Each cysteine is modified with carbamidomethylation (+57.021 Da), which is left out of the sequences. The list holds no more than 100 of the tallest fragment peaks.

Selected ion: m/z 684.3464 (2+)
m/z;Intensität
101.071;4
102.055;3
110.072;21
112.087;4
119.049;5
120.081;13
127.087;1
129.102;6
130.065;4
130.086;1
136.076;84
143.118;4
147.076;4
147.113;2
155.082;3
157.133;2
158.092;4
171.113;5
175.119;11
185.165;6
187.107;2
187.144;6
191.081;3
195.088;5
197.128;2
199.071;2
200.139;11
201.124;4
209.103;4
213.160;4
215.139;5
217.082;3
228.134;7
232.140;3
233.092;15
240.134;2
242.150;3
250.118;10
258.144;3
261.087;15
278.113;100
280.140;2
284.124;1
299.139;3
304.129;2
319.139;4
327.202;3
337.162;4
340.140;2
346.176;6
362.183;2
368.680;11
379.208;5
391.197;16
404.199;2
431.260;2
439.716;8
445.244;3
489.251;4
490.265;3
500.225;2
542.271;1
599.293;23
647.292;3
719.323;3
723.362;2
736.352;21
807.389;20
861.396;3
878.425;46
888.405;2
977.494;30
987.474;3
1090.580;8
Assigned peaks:
- 175.119: y1+
- 232.140: y2+
- 379.208: y3+
- 542.271: y4+
- 599.293: y5+
- 736.352: y6+
- 368.680: y6++
- 807.389: y7+
- 404.199: y7++
- 878.425: y8+
- 439.716: y8++
- 977.494: y9+
- 489.251: y9++
- 1090.580: y10+
- 278.113: b2+
- 391.197: b3+
- 490.265: b4+
- 158.092: y1-NH3+
- 362.183: y3-NH3+
- 719.323: y6-NH3+
- 861.396: y8-NH3+
- 261.087: b2-NH3+
- 250.118: a2+
- 143.118: VA-CO internal
- 171.113: VA internal
- 185.165: IV-CO internal
- 195.088: HG internal
- 200.139: NI-CO internal
- 209.103: AH internal
- 213.160: IV internal
- 228.134: NI internal
- 242.150: VAA internal
- 280.140: AAH internal
- 327.202: NIV internal
- 337.162: AAHG internal
- 110.072: immonium H
- 112.087: immonium R-NH3
- 120.081: immonium F
- 136.076: immonium Y
Candidates, best first:
  YNIVAAHGYFGR (very strong)
Mods: none
Calculated monoisotopic mass: 1366.6782 Da
Error: +0.0 ppm
Matched intensity: 82%
Bond coverage: 10 of 11
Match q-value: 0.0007
Neutral mass: 1366.678 Da
Peptide ends: one end was not made by the enzyme
Residues the ladder does not order: Y1-N2

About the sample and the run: Source species: Synechococcus elongatus PCC 7942 = FACHB-805. Conditions of this sample: strain: PCC 7942; material: isolated thylakoid membranes; genotype: wild type; medium: BG11; treatment: growth light (40 µmol photons m-2 s-1); time: 14 days. Protein digestion was performed with trypsin. Acquisition instrument: Q Exactive.